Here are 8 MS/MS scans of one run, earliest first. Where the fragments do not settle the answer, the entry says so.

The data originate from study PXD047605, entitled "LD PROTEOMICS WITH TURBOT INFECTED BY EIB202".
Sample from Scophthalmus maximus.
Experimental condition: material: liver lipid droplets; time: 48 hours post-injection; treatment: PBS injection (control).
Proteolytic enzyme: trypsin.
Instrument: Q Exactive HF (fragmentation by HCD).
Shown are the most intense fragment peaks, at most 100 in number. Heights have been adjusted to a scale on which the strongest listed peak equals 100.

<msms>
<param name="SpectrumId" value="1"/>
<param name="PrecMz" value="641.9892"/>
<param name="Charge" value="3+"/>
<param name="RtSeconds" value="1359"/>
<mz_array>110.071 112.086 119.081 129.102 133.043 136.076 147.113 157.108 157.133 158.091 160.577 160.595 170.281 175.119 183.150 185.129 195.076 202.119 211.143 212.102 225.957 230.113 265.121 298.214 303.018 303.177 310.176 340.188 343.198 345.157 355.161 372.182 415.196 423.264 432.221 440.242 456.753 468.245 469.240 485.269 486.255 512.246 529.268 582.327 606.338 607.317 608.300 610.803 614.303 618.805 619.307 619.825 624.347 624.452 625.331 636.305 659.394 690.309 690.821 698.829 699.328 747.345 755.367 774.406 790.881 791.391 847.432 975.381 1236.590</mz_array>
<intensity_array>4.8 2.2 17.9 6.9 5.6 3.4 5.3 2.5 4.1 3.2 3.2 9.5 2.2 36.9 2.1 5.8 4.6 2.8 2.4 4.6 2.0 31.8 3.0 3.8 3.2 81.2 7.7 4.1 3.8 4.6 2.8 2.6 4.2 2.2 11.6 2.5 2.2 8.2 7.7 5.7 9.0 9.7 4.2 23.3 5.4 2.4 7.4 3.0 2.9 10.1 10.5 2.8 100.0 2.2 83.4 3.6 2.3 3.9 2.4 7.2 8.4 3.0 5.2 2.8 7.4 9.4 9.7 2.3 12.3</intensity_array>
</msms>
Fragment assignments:
m/z 147.113: y1+
m/z 310.176: y2+
m/z 423.264: y3+
m/z 659.394: y5+
m/z 774.406: y6+
m/z 1236.590: y10+
m/z 618.805: y10++
m/z 698.829: y11++
m/z 755.367: y12++
m/z 790.881: y13++
m/z 847.432: y14++
m/z 230.113: b2+
m/z 343.198: b3+
m/z 129.102: y1-H2O+
m/z 690.309: y11-NH3++
m/z 212.102: b2-H2O+
m/z 202.119: a2+
m/z 110.071: Imm-H
m/z 133.043: Imm-C(cam)
m/z 136.076: Imm-Y
m/z 619.307: y10++ iso1
m/z 699.328: y11++ iso1
Matches:
1. TQIALC[Carbamidomethyl]PNNHDVHIYK as its M+1 isotope [99%]
Mods: carbamidomethylation on C6

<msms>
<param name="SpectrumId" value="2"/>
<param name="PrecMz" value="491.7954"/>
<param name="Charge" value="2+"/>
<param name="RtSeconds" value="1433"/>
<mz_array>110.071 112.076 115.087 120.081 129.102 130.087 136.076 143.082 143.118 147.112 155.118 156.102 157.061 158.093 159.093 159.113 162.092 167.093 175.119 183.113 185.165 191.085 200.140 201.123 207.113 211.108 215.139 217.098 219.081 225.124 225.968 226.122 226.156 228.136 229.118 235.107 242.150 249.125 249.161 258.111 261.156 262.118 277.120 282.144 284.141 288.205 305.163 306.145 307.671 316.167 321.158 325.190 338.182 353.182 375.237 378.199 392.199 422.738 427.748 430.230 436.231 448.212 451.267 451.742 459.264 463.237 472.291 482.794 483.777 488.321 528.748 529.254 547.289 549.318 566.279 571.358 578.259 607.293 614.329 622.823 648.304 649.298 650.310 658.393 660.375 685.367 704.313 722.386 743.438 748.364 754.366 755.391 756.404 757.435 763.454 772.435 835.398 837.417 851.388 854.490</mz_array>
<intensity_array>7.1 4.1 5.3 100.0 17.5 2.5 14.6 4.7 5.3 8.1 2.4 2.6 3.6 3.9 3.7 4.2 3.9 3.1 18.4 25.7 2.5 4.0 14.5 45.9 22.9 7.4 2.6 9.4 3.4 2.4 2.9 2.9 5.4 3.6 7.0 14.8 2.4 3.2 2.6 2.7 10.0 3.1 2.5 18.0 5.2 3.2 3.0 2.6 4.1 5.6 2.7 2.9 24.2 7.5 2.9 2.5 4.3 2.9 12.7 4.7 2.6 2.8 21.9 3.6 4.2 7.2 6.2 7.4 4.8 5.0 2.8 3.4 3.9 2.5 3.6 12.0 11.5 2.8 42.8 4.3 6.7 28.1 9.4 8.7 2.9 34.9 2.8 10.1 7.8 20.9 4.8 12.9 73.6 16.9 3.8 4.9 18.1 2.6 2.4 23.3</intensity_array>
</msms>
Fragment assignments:
m/z 175.119: y1+
m/z 472.291: y4+
m/z 571.358: y5+
m/z 757.435: y6+
m/z 854.490: y7+
m/z 427.748: y7++
m/z 226.156: b2+
m/z 158.093: y1-NH3+
m/z 228.136: y4-NH3++
m/z 482.794: parent-H2O++
m/z 159.093: Imm-W
Matches:
1. KPWVSLPR [75%]

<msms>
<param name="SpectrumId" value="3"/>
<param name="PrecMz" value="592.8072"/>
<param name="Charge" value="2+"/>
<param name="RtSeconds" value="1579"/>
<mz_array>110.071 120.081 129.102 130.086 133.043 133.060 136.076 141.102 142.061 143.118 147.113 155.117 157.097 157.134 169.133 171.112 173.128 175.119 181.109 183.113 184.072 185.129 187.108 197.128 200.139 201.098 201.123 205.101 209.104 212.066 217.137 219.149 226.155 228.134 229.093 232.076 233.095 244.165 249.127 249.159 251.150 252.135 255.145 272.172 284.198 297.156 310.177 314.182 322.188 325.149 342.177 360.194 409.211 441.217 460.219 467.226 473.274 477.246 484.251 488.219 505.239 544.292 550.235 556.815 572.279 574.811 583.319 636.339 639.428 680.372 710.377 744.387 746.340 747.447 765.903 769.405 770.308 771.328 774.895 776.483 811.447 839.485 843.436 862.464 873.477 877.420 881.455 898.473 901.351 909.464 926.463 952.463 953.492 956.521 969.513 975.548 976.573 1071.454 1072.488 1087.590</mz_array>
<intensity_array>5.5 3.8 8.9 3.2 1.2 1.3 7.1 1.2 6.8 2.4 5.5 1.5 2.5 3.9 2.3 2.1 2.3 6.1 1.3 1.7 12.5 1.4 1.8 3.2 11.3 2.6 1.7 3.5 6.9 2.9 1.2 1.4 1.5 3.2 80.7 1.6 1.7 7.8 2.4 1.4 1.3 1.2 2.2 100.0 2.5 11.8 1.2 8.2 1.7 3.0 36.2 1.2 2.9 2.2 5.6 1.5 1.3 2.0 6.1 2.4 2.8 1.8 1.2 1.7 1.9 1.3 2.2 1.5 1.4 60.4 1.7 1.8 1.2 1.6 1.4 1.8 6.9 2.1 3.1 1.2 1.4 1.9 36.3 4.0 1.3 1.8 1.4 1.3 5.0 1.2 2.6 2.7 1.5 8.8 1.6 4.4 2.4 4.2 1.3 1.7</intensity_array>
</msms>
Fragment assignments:
m/z 175.119: y1+
m/z 272.172: y2+
m/z 484.251: y4+
m/z 583.319: y5+
m/z 680.372: y6+
m/z 843.436: y7+
m/z 956.521: y8+
m/z 229.093: b2+
m/z 342.177: b3+
m/z 505.239: b4+
m/z 255.145: y2-NH3+
m/z 467.226: y4-NH3+
m/z 212.066: b2-NH3+
m/z 325.149: b3-NH3+
m/z 488.219: b4-NH3+
m/z 201.098: a2+
m/z 314.182: a3+
m/z 477.246: a4+
m/z 169.133: internal PV-CO
m/z 197.128: internal PV
m/z 200.139: internal NI-CO
m/z 228.134: internal NI
m/z 360.194: internal YPV
m/z 409.211: internal PVPD
m/z 473.274: internal IYPV
m/z 136.076: Imm-Y
Matches:
1. [Carbamidomethyl]-GNIYPVPDPR [65%]

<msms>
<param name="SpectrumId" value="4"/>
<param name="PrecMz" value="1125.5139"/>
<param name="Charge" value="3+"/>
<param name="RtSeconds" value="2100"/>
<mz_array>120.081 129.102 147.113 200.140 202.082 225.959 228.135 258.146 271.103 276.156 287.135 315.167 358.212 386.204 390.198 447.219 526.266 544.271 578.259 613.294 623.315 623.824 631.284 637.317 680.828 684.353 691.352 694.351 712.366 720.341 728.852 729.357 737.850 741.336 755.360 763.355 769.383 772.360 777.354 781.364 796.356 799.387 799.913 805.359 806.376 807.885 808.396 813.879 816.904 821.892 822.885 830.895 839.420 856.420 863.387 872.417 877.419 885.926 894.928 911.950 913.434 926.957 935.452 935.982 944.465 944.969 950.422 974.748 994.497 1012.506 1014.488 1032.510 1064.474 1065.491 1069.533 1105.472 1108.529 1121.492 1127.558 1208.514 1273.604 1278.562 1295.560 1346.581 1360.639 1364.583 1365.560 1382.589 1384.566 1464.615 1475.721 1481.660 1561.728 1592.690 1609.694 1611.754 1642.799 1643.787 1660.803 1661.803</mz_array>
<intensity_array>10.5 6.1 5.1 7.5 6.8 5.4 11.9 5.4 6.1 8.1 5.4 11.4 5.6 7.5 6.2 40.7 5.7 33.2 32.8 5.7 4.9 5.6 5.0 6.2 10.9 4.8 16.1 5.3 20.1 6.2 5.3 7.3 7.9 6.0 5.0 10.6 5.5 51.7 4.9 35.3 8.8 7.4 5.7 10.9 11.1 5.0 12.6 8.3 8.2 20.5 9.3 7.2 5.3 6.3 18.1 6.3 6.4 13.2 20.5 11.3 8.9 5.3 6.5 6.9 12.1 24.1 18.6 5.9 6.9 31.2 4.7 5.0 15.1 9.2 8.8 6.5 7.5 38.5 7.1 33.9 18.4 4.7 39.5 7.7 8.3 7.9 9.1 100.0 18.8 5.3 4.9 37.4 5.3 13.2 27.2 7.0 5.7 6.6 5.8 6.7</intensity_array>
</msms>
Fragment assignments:
m/z 147.113: y1+
m/z 276.156: y2+
m/z 390.198: y3+
m/z 447.219: y4+
m/z 578.259: y5+
m/z 691.352: y6+
m/z 806.376: y7+
m/z 863.387: y8+
m/z 950.422: y9+
m/z 1064.474: y10+
m/z 1121.492: y11+
m/z 1208.514: y12+
m/z 1295.560: y13+
m/z 1382.589: y14+
m/z 1481.660: y15+
m/z 741.336: y15++
m/z 1609.694: y16+
m/z 805.359: y16++
m/z 258.146: b3+
m/z 315.167: b4+
m/z 386.204: b5+
m/z 631.284: b7+
m/z 129.102: y1-H2O+
m/z 1364.583: y14-H2O+
m/z 1365.560: y14-NH3+
m/z 1464.615: y15-NH3+
m/z 1592.690: y16-NH3+
m/z 796.356: y16-H2O++
m/z 799.387: b9-H2O+
m/z 1360.639: b16-H2O+
m/z 1561.728: b18-H2O+
m/z 358.212: a5+
m/z 200.140: internal VQ-CO
m/z 202.082: internal SN
m/z 228.135: internal VQ
m/z 120.081: Imm-F
Matches:
1. SGLGAGM[Carbamidomethyl]SVGSGVGGFSNSVQVSSSGNSGDIMGNEK [30%]
2. [Carbamidomethyl]-SGLGAGMSVGSGVGGFSNSVQVSSSGNSGDIMGNEK [10%]

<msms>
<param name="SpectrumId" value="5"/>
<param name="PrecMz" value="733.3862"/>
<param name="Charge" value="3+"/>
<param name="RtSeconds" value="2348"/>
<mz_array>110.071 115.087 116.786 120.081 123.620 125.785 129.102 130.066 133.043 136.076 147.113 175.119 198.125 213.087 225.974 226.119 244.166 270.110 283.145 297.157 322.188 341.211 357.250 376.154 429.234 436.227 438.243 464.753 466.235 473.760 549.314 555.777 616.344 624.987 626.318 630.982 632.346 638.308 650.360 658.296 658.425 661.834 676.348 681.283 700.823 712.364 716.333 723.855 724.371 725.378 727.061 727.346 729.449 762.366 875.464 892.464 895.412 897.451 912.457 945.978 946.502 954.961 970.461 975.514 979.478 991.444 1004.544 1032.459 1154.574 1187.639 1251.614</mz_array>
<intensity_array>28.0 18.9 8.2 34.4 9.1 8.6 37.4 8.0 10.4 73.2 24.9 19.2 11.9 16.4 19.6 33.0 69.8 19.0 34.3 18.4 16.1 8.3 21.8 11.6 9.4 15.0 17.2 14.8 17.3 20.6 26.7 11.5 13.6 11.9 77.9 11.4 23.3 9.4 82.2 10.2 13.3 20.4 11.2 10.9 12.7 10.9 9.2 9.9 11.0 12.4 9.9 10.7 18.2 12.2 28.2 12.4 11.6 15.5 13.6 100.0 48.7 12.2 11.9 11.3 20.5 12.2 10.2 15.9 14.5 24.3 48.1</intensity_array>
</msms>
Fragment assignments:
m/z 147.113: y1+
m/z 244.166: y2+
m/z 357.250: y3+
m/z 658.425: y6+
m/z 729.449: y7+
m/z 1154.574: y10+
m/z 1251.614: y11+
m/z 626.318: y11++
m/z 661.834: y12++
m/z 322.188: b3+
m/z 436.227: b4+
m/z 549.314: b5+
m/z 650.360: b6+
m/z 875.464: b8+
m/z 438.243: b8++
m/z 946.502: b9+
m/z 473.760: b9++
m/z 129.102: y1-H2O+
m/z 632.346: b6-H2O+
m/z 429.234: b8-H2O++
m/z 464.753: b9-H2O++
m/z 198.125: internal PQ-CO
m/z 213.087: internal PD
m/z 226.119: internal PQ
m/z 297.157: internal PQA
m/z 110.071: Imm-H
m/z 136.076: Imm-Y
Matches:
1. ALHNLTPQAPDYM[Oxidation]ATTVLPK as its M+1 isotope [99%]
Mods: oxidation on M13

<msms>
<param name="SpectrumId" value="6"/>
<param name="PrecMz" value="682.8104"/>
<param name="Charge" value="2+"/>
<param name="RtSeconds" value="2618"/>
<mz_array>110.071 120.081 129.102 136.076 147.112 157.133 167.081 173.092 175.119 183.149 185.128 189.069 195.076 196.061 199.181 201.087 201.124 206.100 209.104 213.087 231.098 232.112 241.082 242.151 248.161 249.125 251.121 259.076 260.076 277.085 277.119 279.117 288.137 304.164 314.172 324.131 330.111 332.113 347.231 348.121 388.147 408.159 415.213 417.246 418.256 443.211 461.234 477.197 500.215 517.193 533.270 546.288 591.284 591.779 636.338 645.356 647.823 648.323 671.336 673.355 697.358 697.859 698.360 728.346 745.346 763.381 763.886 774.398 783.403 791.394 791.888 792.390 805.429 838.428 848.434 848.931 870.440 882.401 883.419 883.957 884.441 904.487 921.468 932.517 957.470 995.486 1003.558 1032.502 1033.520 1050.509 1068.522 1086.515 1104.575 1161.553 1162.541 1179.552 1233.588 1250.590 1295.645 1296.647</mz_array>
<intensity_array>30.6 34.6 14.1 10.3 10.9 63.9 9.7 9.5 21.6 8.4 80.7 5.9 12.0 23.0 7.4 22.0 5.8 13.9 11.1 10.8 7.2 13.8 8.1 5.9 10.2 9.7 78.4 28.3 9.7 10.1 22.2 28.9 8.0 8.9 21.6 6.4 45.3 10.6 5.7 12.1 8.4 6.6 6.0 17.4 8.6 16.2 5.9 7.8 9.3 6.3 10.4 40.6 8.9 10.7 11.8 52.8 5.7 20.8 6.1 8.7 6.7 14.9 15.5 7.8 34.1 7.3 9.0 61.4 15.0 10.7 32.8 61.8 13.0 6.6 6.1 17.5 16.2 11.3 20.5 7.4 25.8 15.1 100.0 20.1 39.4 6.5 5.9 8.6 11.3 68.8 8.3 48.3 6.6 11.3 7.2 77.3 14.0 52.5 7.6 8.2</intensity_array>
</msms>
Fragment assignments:
m/z 147.112: y1+
m/z 248.161: y2+
m/z 347.231: y3+
m/z 636.338: y6+
m/z 783.403: y7+
m/z 870.440: y8+
m/z 957.470: y9+
m/z 1086.515: y10+
m/z 1233.588: y11+
m/z 279.117: b2+
m/z 408.159: b3+
m/z 129.102: y1-H2O+
m/z 251.121: a2+
m/z 120.081: Imm-F
Matches:
1. MFESSFSMAVTK [90%]
Mods: none

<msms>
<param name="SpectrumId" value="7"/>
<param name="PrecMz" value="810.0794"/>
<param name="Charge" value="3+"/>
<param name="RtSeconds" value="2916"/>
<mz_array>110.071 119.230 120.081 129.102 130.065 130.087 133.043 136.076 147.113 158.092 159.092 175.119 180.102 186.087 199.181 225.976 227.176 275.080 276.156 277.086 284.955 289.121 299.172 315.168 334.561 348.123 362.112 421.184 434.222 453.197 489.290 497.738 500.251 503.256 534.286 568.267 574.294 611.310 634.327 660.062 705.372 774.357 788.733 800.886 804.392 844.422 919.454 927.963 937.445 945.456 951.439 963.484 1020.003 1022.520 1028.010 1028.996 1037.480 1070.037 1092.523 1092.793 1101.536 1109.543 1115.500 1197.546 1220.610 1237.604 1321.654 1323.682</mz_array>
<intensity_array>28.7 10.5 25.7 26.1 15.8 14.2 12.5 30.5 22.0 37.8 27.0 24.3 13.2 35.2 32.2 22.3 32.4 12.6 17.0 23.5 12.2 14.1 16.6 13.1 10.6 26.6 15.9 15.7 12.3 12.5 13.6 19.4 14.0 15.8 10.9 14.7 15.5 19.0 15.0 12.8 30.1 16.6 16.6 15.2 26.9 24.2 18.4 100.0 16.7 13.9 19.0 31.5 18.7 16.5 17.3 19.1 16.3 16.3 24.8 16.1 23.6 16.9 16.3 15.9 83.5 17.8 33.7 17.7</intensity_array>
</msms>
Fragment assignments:
m/z 147.113: y1+
m/z 276.156: y2+
m/z 1022.520: y9+
m/z 1220.610: y11+
m/z 1321.654: y12+
m/z 927.963: y17++
m/z 963.484: y18++
m/z 1028.010: y19++
m/z 1101.536: y20++
m/z 227.176: b2+
m/z 503.256: b4+
m/z 574.294: b5+
m/z 497.738: b9++
m/z 129.102: y1-H2O+
m/z 130.087: y1-NH3+
m/z 919.454: y17-NH3++
m/z 1092.523: y20-H2O++
m/z 199.181: a2+
m/z 804.392: parent-NH3+++
m/z 158.092: internal AN-CO
m/z 186.087: internal AN
m/z 277.086: internal M[Oxidation]E
m/z 348.123: internal M[Oxidation]EA
m/z 421.184: internal PAN[Deamidated]H
m/z 110.071: Imm-H
m/z 120.081: Imm-F
Matches:
1. LLM[Oxidation]EAPAN[Deamidated]HITPTAFANTIEEK [85%]
Mods: oxidation on M3 and deamidation on N8 | Protein's organism: Scophthalmus maximus

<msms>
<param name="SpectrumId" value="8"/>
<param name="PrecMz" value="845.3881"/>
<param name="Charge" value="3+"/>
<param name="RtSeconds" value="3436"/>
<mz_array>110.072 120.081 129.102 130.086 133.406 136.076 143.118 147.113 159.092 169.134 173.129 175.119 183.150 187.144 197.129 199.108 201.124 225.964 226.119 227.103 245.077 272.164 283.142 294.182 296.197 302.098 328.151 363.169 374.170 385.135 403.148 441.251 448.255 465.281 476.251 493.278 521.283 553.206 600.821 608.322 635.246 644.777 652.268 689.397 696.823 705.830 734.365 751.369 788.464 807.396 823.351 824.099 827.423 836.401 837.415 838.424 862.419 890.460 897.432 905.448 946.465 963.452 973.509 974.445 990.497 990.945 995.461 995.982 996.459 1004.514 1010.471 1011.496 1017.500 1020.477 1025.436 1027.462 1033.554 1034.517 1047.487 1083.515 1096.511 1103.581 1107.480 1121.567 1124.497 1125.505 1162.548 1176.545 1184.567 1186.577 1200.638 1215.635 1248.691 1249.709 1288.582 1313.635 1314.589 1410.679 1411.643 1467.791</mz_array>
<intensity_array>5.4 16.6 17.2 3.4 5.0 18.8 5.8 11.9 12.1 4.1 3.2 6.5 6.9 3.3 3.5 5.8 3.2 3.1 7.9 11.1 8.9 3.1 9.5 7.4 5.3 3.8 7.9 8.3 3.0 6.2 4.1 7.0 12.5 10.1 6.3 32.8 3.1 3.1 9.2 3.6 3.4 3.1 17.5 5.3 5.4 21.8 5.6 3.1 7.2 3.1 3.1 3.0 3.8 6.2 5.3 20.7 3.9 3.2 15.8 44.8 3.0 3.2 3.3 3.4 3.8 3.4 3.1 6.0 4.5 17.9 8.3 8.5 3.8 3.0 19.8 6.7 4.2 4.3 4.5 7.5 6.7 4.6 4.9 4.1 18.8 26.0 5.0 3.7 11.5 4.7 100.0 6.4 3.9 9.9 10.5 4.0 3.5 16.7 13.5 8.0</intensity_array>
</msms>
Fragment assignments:
m/z 147.113: y1+
m/z 734.365: y7+
m/z 897.432: y8+
m/z 1083.515: y9+
m/z 1184.567: y10+
m/z 705.830: y12++
m/z 553.206: b5+
m/z 652.268: b6+
m/z 1025.436: b9+
m/z 1124.497: b10+
m/z 129.102: y1-H2O+
m/z 130.086: y1-NH3+
m/z 696.823: y12-H2O++
m/z 1047.487: y18-NH3++
m/z 635.246: b6-NH3+
m/z 1107.480: b10-NH3+
m/z 1096.511: a10+
m/z 328.151: internal PET
m/z 374.170: internal PFE
m/z 110.072: Imm-H
m/z 120.081: Imm-F
m/z 136.076: Imm-Y
m/z 159.092: Imm-W
m/z 1125.505: b10+ iso1
Matches:
1. NN[Deamidated]GHEVPFEVPETWYDQAATTK [85%]
2. N[Deamidated]NGHEVPFEVPETWYDQAATTK [5%]
Mods: deamidation on N2 | Protein's organism: Scophthalmus maximus